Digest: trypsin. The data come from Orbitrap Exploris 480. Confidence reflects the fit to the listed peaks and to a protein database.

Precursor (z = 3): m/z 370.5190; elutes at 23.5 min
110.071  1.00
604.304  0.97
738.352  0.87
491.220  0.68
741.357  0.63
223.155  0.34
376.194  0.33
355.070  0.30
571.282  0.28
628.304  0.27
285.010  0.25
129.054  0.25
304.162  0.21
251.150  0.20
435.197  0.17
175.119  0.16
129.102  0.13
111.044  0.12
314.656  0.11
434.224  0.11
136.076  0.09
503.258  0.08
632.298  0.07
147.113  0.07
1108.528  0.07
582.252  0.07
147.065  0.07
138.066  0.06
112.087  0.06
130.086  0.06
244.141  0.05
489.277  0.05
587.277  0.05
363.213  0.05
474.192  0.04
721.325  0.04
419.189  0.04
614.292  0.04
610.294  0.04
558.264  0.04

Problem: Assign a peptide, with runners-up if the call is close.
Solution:
1. SRHPEAEQR (confidence 0.95)

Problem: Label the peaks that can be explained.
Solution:
mz,ion
175.119,y1
503.258,y4
632.298,y5
244.141,b2
614.292,y5-H2O
110.071,immonium H
112.087,immonium R-NH3